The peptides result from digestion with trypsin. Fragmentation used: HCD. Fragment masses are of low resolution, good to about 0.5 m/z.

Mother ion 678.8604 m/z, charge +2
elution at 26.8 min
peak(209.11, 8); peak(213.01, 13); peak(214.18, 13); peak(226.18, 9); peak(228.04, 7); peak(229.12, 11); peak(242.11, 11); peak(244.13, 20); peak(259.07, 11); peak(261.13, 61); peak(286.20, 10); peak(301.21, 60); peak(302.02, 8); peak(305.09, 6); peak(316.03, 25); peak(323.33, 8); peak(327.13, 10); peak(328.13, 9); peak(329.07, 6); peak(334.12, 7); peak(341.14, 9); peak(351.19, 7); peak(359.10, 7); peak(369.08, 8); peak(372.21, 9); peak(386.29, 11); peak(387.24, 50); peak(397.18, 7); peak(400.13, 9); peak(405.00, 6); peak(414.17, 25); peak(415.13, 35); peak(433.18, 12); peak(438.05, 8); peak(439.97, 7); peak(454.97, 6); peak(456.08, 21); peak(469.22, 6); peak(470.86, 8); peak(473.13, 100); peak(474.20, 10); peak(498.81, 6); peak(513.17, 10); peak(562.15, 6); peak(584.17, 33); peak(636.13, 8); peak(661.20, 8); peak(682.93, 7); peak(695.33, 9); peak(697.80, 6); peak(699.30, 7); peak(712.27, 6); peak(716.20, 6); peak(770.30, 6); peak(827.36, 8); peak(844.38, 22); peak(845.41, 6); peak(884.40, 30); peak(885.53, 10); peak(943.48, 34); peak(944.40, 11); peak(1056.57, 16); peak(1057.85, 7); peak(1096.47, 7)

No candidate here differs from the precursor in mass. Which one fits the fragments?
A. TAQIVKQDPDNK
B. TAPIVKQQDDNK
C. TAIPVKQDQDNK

Answer: A

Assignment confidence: almost certain
Identified fragments:
* 473.13 = y4
* 261.13 = y2
* 301.21 = b3
* 943.48 = y8
* 884.40 = b8
* 414.17 = b4
* 844.38 = y7
* 244.13 = y2-NH3
* 1056.57 = y9
* 386.29 = a4
* 944.40 = y8 isotope
* 474.20 = y4 isotope
* 885.53 = b8 isotope
* 513.17 = b5
* 827.36 = y7-NH3
* 397.18 = b4-NH3
* 699.30 = y6-NH3
* 359.10 = y3-NH3
* 1096.47 = b10
* 716.20 = y6
* 845.41 = y7 isotope